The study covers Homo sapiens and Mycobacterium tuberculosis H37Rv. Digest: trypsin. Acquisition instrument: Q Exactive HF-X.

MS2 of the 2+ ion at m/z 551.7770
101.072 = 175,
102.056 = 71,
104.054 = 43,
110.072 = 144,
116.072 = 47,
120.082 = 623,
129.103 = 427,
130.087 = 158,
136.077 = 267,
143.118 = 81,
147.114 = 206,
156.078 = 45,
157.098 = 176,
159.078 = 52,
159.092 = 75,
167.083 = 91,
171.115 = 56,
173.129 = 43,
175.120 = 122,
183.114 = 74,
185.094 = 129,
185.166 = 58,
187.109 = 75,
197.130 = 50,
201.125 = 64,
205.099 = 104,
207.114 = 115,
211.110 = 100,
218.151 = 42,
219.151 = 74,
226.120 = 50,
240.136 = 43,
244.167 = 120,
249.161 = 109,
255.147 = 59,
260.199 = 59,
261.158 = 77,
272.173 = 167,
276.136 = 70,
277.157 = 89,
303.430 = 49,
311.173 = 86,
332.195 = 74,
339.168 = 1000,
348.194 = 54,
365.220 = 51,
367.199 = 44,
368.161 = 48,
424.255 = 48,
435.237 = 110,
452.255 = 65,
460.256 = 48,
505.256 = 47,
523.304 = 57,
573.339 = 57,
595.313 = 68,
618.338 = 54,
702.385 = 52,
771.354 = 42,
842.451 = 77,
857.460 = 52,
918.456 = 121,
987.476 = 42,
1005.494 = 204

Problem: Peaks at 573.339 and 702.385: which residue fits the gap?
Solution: The step is 129.046; glutamate (E) has residue mass 129.043 and matches it.

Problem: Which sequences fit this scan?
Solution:
* PSSEELQANK, probability 0.99

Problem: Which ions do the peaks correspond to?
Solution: y1 (147.114) | y2 (261.158) | y3 (332.195) | y4 (460.256) | y5 (573.339) | y6 (702.385) | y8 (918.456) | y9 (1005.494) | b2 (185.094) | b7 (771.354) | y1-H2O (129.103) | y1-NH3 (130.087) | y9-H2O (987.476) | b2-H2O (167.083) | a2 (157.098) | imm(Q) (101.072) | imm(E) (102.056)

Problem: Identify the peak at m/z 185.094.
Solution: mz=185.094; ion=b2; description=the first 2 residues (PS), charge 1+

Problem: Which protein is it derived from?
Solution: Immunoglobulin lambda-1 light chain (P0DOX8, Homo sapiens), residues 124 to 133 (not unique: other genes encoding it, 7).

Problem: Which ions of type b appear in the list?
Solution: b2 and b7.

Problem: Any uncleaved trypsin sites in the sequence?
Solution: It has none.